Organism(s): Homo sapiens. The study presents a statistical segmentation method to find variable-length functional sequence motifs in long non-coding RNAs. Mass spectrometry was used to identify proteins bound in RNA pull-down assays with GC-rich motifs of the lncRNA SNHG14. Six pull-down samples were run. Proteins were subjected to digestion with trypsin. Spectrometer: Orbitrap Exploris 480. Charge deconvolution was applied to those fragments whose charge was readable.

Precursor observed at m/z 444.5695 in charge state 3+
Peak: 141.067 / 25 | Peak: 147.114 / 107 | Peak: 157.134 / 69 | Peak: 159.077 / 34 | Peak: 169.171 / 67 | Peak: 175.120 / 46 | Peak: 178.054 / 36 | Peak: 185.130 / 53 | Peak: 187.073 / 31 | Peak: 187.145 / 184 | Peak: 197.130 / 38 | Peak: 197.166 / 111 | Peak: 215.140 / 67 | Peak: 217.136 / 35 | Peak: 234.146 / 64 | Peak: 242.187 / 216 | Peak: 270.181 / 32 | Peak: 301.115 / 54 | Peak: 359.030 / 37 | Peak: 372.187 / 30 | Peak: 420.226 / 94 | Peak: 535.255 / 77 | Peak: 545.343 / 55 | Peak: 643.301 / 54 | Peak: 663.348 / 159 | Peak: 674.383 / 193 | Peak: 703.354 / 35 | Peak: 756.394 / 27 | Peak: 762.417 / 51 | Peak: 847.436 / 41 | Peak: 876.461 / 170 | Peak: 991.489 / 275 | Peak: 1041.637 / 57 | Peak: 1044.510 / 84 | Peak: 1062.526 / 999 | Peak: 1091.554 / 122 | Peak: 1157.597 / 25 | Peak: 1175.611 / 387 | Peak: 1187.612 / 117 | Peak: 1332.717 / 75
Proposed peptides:
* [+57.0215]-VIADNVKDWSK	leaning
Neutral mass: 1330.687 Da
Peak assignments:
- 147.11: y_1
- 234.15: y_2
- 420.23: y_3
- 535.26: y_4
- 663.35: y_5
- 762.42: y_6
- 876.46: y_7
- 991.49: y_8
- 1062.53: y_9
- 1175.61: y_10
- 270.18: b_2
- 1044.51: y_9-H2O
- 1157.60: y_10-H2O
- 242.19: a_2
- 157.13: int(IA-CO)
- 159.08: int(AD-CO)
- 185.13: int(IA)
- 187.07: int(AD)
- 301.12: int(ADN)